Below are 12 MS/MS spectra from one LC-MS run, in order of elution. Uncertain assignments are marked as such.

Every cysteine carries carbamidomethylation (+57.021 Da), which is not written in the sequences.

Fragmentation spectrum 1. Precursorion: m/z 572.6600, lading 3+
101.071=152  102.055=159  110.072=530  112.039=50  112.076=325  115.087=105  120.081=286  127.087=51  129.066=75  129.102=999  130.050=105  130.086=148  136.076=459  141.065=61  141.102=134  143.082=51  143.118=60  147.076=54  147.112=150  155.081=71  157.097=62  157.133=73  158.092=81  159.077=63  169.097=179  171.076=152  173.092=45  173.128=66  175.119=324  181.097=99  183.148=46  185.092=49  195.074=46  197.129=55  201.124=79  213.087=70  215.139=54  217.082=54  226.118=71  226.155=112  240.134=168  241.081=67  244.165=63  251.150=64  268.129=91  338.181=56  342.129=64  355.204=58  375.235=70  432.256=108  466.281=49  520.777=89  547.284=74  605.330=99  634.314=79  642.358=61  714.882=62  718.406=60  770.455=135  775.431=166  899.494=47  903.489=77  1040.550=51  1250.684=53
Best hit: KSLHPIHQGITELSR
Match probability: 0.90
Molecular formula: C75H126N24O22
Annotation:
immonium Q: 101.071
immonium E: 102.055
immonium H: 110.072
y1-NH3: 158.092
y1: 175.119
int(SLH): 338.181
y3: 375.235
b4: 466.281
y9^2: 520.777
y5: 605.330
y6: 718.406
y7: 775.431
y8: 903.489
y9: 1040.550
y11: 1250.684

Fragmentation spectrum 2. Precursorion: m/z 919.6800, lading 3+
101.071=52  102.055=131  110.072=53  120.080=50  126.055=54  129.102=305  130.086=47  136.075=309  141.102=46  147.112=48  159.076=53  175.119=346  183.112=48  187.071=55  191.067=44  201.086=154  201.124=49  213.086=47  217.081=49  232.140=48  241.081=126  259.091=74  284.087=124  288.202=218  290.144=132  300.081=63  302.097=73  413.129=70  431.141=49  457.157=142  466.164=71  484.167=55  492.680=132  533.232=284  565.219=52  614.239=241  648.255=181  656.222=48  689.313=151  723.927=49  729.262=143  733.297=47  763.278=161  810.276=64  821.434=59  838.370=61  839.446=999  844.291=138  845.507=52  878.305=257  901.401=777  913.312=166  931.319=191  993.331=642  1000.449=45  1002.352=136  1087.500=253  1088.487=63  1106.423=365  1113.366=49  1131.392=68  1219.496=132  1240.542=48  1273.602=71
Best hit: (ac)-M(ox)ESEGGADDSAEEGDLLDDDDNEDR
Match probability: 0.90
Molecular formula: C104H157N29O57S
Annotation:
immonium E: 102.055
y1: 175.119
y2: 290.144
int(ADD): 302.097
y7-NH3^2: 431.141
y4: 533.232
y5: 648.255
y6: 763.278
y7: 878.305
y8: 993.331
y9: 1106.423
y10: 1219.496

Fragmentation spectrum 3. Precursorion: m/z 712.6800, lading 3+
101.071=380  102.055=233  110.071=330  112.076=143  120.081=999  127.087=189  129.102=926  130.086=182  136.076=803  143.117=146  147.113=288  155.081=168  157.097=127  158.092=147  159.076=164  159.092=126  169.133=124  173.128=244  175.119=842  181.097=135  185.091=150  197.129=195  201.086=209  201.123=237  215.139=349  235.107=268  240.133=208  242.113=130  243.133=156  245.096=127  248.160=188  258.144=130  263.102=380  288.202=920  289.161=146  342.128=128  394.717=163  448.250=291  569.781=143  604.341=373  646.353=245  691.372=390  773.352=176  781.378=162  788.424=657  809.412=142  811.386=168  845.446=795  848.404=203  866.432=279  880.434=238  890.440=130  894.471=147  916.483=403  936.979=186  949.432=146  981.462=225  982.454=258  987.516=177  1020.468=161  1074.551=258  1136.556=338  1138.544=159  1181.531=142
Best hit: FDLSGSRGEAQAAGPSGVSVSR selected as M+1
Match probability: 0.85
Molecular formula: C88H143N29O33
Annotation:
immonium Q: 101.071
immonium E: 102.055
immonium F: 120.081
y1-NH3: 158.092
y1: 175.119
a2: 235.107
int(LSG-H2O): 240.133
int(GPS): 242.113
int(LSG): 258.144
b2: 263.102
y8^2: 394.717
y4: 448.250
y6: 604.341
y7: 691.372
y8: 788.424
y9: 845.446
y19^2: 880.434
y10: 916.483
y20^2: 936.979
b9: 949.432
y11: 987.516
b10: 1020.468

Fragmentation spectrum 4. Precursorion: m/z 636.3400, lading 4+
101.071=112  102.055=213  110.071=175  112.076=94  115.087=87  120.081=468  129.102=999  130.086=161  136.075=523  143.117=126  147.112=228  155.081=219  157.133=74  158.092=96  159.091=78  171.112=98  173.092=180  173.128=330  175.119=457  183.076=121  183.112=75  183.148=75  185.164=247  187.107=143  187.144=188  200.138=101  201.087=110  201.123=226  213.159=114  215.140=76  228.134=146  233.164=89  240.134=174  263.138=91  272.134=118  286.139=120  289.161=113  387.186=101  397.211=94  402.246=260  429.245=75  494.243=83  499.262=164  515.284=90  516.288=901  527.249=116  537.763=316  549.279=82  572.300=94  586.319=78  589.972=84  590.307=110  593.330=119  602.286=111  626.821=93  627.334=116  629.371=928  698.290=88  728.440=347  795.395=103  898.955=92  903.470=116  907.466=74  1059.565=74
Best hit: EAEEKEKEGIVKQ(deam)DSLVINLNR
Match probability: 0.55
Alternative assignments: EAEEKEKEGIVKQDSLVINLNR selected as M+1 [0.35]
Either deamidation, or the instrument picked a heavier isotope.
Annotation (first sequence):
a1: 102.055
y1-NH3: 158.092
a2: 173.092
y1: 175.119
b2-H2O: 183.076
b2: 201.087
y2-NH3: 272.134
y2: 289.161
int(EEK): 387.186
y3: 402.246
y4-NH3: 499.262
int(EKEK): 515.284
y4: 516.288
y20^4: 586.319
y5: 629.371
y6: 728.440
b16-H2O^2: 898.955

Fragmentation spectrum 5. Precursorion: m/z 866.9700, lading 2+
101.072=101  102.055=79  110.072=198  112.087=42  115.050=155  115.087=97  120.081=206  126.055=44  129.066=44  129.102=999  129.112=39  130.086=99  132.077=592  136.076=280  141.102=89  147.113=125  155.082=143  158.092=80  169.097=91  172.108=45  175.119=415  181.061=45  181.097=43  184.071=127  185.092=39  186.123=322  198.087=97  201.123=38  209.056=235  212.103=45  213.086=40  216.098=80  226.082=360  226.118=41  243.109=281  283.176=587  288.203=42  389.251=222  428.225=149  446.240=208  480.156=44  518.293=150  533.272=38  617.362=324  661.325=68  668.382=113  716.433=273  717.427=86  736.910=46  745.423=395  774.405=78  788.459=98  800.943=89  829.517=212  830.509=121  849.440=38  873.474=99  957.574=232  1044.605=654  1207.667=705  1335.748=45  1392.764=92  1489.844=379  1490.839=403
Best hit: NQPGKYSQLVVETIR selected as M+1
Match probability: 0.90
Molecular formula: C76H126N22O24
Annotation:
immonium Q: 101.072
immonium E: 102.055
immonium R-NH3: 112.087
immonium R: 129.112
immonium Y: 136.076
int(PG): 155.082
y1-NH3: 158.092
y1: 175.119
int(GK): 186.123
int(SQ-H2O): 198.087
int(SQ): 216.098
b2-NH3: 226.082
int(QP): 226.118
b2: 243.109
int(PGK): 283.176
y2: 288.203
y3: 389.251
int(PGKY): 446.240
y4: 518.293
int(PGKYS): 533.272
y5: 617.362
y11^2: 668.382
y6: 716.433
y13-NH3^2: 736.910
y13^2: 745.423
y14-NH3^2: 800.943
y7: 829.517
y8: 957.574
y9: 1044.605
y10: 1207.667
y13: 1489.844
y13 iso1: 1490.839

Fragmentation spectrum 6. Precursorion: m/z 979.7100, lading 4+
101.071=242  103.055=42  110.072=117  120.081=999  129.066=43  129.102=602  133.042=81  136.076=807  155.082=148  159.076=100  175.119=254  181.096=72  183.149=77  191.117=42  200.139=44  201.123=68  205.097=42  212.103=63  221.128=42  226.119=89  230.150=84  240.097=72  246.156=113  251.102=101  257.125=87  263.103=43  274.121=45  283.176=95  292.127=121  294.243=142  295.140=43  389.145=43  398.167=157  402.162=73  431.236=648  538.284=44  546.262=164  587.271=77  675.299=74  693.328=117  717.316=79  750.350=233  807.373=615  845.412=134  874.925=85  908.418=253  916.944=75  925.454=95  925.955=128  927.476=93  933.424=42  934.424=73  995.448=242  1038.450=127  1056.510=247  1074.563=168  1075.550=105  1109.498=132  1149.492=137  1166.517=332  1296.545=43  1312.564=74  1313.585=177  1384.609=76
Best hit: TKKPGAGDTAFPGTGGFSATFDYQQAFGNSTGGFDGQAR selected as M+1
Match probability: 0.90
Molecular formula: C172H248N48O58
Annotation:
immonium Q: 101.071
immonium F: 120.081
int(GA): 129.066
immonium Y: 136.076
int(PG): 155.082
int(GT): 159.076
y1: 175.119
int(GF): 205.097
int(PGA): 226.119
b2: 230.150
y2: 246.156
int(QQ): 257.125
int(FD): 263.103
b6-H2O^2: 283.176
int(YQ): 292.127
int(PGAGD): 398.167
y4: 431.236
y5: 546.262
y6: 693.328
y7: 750.350
y8: 807.373
b19^2: 874.925
y9: 908.418
b20-NH3^2: 916.944
b20^2: 925.454
b20^2 iso1: 925.955
b10: 927.476
y10: 995.448
b22^2: 1056.510
b11: 1074.563
y11: 1109.498
y12-NH3: 1149.492
y12: 1166.517
y13-NH3: 1296.545
y13: 1313.585
y14: 1384.609

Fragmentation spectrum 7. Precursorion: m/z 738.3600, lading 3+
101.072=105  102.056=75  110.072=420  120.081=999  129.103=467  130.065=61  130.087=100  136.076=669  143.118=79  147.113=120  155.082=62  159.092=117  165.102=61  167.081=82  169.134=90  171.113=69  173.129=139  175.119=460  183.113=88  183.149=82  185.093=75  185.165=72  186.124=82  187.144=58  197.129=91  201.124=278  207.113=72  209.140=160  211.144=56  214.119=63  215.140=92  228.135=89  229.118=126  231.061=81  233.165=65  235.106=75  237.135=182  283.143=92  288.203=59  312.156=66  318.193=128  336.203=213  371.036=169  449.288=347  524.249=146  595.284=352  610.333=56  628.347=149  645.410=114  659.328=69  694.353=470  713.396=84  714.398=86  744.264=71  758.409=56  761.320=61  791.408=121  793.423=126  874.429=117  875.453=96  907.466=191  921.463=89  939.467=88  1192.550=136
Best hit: HVVLPVDDDSDLNVVASFDR selected as M+1
Match probability: 0.75
Alternative assignments: HVVLPVDDDSDLN(deam)VVASFDR [0.15]
Either deamidation, or the instrument picked a heavier isotope.
Annotation (first sequence):
immonium H: 110.072
immonium F: 120.081
int(VA-CO): 143.118
int(PV-CO): 169.134
int(VA): 171.113
y1: 175.119
int(LP-CO): 183.149
int(NV-CO): 186.124
int(PV): 197.129
int(DL-CO): 201.124
int(SF-CO): 207.113
a2: 209.140
int(LP): 211.144
int(NV): 214.119
int(LN): 228.135
int(DL): 229.118
int(DD): 231.061
int(SF): 235.106
b2: 237.135
int(PVD): 312.156
b3-H2O: 318.193
b3: 336.203
b4: 449.288
y4: 524.249
y5: 595.284
b6: 645.410
y18^3: 659.328
y6: 694.353
y7: 793.423
y8: 907.466
b11: 1192.550

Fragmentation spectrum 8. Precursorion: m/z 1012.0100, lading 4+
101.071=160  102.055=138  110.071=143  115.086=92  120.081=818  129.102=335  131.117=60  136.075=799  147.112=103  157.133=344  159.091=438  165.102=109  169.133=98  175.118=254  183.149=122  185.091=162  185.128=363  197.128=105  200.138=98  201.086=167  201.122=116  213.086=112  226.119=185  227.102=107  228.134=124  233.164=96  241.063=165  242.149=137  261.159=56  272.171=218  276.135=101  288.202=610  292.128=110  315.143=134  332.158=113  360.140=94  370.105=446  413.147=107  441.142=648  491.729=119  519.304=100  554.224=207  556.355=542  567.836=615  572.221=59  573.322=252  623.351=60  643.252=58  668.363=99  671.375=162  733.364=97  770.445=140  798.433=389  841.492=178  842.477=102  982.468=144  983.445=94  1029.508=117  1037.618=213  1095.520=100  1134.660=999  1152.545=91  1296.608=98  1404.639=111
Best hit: LAEPQLREENDLGLFGYWQTEEYQPPVAVDGKVPR selected as M+1
Match probability: 0.85
Molecular formula: C183H275N47O57
Annotation:
immonium Q: 101.071
immonium E: 102.055
immonium F: 120.081
immonium Y: 136.075
a2: 157.133
immonium W: 159.091
int(PV-CO): 169.133
y1: 175.118
b2: 185.128
int(PV): 197.128
int(AE): 201.086
int(PQ): 226.119
int(EP): 227.102
int(LF-CO): 233.164
int(QL): 242.149
int(LF): 261.159
y2: 272.171
int(YQ): 292.128
int(WQ): 315.143
int(TEE): 360.140
y10^2: 519.304
y5: 556.355
y11^2: 567.836
y12-NH3^2: 623.351
y6: 671.375
b13^2: 733.364
y7: 770.445
y8: 841.492
y10: 1037.618
y11: 1134.660

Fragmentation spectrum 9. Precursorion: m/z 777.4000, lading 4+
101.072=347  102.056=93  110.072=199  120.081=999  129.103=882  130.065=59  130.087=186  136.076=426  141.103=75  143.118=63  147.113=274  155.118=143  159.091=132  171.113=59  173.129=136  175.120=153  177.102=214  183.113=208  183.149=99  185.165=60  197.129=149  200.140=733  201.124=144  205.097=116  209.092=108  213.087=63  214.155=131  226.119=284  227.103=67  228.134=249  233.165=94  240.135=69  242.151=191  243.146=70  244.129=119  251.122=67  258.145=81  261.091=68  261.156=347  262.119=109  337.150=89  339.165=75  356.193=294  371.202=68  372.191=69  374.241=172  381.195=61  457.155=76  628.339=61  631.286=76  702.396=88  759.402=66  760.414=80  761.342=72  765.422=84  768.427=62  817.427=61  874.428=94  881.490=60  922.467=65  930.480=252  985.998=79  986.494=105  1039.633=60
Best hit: NLQLFMENKQPEDDLFDRLNTGILNK selected as M+1
Match probability: 0.90
Molecular formula: C136H217N37O44S
Annotation:
immonium Q: 101.072
immonium E: 102.056
immonium F: 120.081
y1-H2O: 129.103
y1-NH3: 130.087
y1: 147.113
a2: 200.140
b2: 228.134
y2-H2O: 243.146
y2-NH3: 244.129
y2: 261.156
b3-NH3: 339.165
b3: 356.193
int(NKQ): 371.202
int(ENK): 372.191
y3: 374.241
int(PEDD): 457.155
y14^2: 817.427
y16^2: 930.480
y17-NH3^2: 985.998
y17-NH3^2 iso1: 986.494

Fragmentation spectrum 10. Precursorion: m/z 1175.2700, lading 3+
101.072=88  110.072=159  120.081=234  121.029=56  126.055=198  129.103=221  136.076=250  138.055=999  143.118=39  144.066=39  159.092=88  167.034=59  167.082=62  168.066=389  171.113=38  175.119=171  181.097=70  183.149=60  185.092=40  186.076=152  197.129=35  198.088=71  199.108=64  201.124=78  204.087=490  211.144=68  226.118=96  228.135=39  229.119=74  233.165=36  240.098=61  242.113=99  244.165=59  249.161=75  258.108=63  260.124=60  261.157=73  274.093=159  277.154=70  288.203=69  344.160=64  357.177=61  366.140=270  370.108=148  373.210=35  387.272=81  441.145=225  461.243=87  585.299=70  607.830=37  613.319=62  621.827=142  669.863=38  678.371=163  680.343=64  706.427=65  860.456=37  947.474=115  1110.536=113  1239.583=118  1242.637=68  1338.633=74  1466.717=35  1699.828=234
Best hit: LNHSLDKGTLYIVEQIPTYVEYSEQTDVLR
Match probability: 0.90
Molecular formula: C158H247N39O52
Annotation:
immonium Q: 101.072
immonium H: 110.072
immonium Y: 136.076
y1: 175.119
b2: 228.135
y2: 288.203
int(VEQ): 357.177
y3: 387.272
int(PTYV): 461.243
b11-NH3^2: 613.319
b11^2: 621.827
b12-NH3^2: 669.863
b12^2: 678.371
b6: 680.343
y7: 860.456
y8: 947.474
y9: 1110.536
y10: 1239.583
b11: 1242.637
y11: 1338.633
y14: 1699.828

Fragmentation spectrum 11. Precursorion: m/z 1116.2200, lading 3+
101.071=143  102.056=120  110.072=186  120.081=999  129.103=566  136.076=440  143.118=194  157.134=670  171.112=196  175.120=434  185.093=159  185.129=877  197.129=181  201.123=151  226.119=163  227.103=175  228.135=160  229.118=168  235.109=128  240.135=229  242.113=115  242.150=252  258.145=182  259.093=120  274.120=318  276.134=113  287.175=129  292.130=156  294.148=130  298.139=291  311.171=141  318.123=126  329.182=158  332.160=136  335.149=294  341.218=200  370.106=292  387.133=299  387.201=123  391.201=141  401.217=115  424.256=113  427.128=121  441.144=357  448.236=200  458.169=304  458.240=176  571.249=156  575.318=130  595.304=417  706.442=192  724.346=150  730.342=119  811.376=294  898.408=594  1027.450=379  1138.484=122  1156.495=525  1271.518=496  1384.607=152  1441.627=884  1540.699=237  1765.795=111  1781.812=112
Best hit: LALGSFVEEYNNKVQLVGLDEESSEFICR selected as M+1
Match probability: 0.85
Molecular formula: C147H229N37O50S
Annotation:
immonium Q: 101.071
immonium E: 102.056
immonium F: 120.081
immonium Y: 136.076
int(LG-CO): 143.118
a2: 157.134
int(LG): 171.112
y1: 175.120
b2: 185.129
int(VE-CO): 201.123
int(VQ): 228.135
int(VE): 229.118
int(SF): 235.109
int(LGS-H2O): 240.135
int(QL): 242.150
int(LGS): 258.145
int(EE): 259.093
int(IC): 274.120
int(GSF): 292.130
y2-NH3: 318.123
int(ALGS): 329.182
y2: 335.149
int(VQL): 341.218
b5-H2O: 424.256
y3: 448.236
y4: 595.304
y5: 724.346
y6: 811.376
y7: 898.408
y8: 1027.450
y9-H2O: 1138.484
y9: 1156.495
y10: 1271.518
y11: 1384.607
y12: 1441.627
y13: 1540.699

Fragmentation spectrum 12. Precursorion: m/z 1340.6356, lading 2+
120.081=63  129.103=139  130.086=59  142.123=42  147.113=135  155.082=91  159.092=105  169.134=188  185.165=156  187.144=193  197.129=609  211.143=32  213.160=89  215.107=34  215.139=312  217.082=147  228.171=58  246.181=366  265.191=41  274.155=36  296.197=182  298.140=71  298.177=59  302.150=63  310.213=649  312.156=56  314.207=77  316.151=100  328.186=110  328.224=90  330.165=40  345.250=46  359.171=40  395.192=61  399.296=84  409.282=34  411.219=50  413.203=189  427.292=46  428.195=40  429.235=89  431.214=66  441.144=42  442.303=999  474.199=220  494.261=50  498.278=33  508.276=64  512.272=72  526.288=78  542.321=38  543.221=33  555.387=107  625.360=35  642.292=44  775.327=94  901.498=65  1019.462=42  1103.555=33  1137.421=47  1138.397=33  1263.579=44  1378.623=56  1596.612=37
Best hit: LTLVDTPGFGDSVDCSDCWLPVVK
Match probability: 0.99
Molecular formula: C118H182N28O39S2
Annotation:
immonium F: 120.081
y1-H2O: 129.103
y1-NH3: 130.086
y1: 147.113
int(PG): 155.082
immonium W: 159.092
int(LV-CO): 185.165
a2: 187.144
b2-H2O: 197.129
int(LP): 211.143
int(LV): 213.160
b2: 215.139
int(DT): 217.082
y2-H2O: 228.171
y2: 246.181
int(PVV): 296.197
int(VDT-H2O): 298.140
int(PGF): 302.150
b3-H2O: 310.213
int(TLV): 314.207
int(VDT): 316.151
int(LVD): 328.186
b3: 328.224
y3: 345.250
int(PGFG): 359.171
a4: 399.296
b4-H2O: 409.282
int(VDTP): 413.203
b4: 427.292
int(TLVD): 429.235
y4: 442.303
int(PGFGD): 474.199
b5: 542.321
y5: 555.387
b6-H2O: 625.360
y7: 901.498
y18^2: 1019.462
y9: 1103.555
y10: 1263.579
y11: 1378.623

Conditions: Sample from Homo sapiens. Sample conditions: material: peripheral blood mononuclear cells; treatment: inflammatory stimulation plus dexamethasone; extract: nuclear proteins; method: Q Exactive LC-MS/MS. Cleaved with trypsin. Fragment ions were generated by HCD.